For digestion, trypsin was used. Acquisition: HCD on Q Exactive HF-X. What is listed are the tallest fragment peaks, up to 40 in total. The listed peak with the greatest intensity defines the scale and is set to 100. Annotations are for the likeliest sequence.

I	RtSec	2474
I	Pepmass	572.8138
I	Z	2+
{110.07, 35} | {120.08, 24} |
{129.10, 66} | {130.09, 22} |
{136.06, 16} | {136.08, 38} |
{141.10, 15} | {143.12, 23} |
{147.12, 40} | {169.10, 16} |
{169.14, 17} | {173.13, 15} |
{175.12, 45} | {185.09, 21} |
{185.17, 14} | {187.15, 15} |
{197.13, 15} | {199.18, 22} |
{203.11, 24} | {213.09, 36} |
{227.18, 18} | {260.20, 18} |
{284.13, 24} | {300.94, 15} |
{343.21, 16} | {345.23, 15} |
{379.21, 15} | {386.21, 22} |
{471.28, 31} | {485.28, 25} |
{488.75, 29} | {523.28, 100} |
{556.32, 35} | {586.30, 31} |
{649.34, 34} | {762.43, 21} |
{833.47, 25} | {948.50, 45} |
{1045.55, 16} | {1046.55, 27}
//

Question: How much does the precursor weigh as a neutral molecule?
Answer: Computed: 1143.613 Da. Method: (m/z − 1.00728) × 2.

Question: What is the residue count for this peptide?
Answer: Residue count: 11.

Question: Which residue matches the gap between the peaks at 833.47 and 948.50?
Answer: The peaks are 115.03 apart, matching aspartate (D) with residue mass 115.03.

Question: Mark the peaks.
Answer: y1 +K = 147.12, y3 +TM = 379.21, y6 +NGV = 649.34, y7 +I = 762.43, y8 +A = 833.47, y9 +D = 948.50, y10 +P = 1045.55, y10^2 = 523.28, b2 +VP = 197.13, y1-H2O = 129.10, y1-NH3 = 130.09, a2 = 169.14, internal PDA = 284.13

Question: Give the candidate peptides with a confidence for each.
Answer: VPDAINGVTMK [0.99]

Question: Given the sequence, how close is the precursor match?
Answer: The theoretical m/z is 572.8052, which gives an error of +15.1 ppm.